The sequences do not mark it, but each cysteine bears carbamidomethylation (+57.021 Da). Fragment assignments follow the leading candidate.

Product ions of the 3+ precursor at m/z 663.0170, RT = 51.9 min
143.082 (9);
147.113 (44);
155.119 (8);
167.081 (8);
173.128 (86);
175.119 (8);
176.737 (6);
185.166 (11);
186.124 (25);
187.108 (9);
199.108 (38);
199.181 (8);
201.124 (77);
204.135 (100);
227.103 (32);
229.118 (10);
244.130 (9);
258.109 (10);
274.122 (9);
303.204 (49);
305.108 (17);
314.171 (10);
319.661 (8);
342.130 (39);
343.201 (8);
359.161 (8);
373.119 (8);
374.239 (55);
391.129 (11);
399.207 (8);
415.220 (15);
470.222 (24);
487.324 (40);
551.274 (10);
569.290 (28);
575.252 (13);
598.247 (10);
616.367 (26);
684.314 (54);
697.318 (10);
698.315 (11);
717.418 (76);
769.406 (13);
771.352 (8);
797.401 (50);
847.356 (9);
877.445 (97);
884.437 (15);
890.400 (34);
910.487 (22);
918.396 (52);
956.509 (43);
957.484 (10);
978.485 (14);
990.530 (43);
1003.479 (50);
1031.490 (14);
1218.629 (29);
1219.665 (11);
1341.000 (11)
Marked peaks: 147.113 [y1 +K], 204.135 [y2 +G], 303.204 [y3 +V], 374.239 [y4 +A], 487.324 [y5 +L], 616.367 [y6 +E], 717.418 [y7 +T], 877.445 [y8 +C], 990.530 [y9 +L], 201.124 [b2 +LS], 769.406 [b7], 884.437 [b8 +D], 186.124 [y2-H2O], 187.108 [y2-NH3], 173.128 [a2], 199.108 [PE-CO internal], 227.103 [PE internal], 229.118 [DI internal], 244.130 [DK internal], 274.122 [LC internal], 314.171 [ELA internal], 342.130 [PED internal], 343.201 [DKV internal], 373.119 [CTE-H2O internal], 391.129 [CTE internal], 415.220 [TELA internal], 470.222 [PEDK internal], 569.290 [PEDKV internal]
Candidate sequences:
- LSPEDKVDILCTELAVGK (confidence 99%)
Molecular formula: C86H147N21O30S; Precursor error: -2.6 ppm; Share of listed intensity explained: 64%; Protein match: Aconitate hydratase, mitochondrial (SMACR_03518, A0A8S9A201); Residues the ladder does not order: L1-S2, P3-V7

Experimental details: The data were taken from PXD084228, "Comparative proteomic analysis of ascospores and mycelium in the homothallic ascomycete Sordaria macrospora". Taxonomy: Sordaria macrospora. Sample details: genotype: wild type; medium: SWG medium. Digest: trypsin. Data were collected with HCD fragmentation on Q Exactive HF.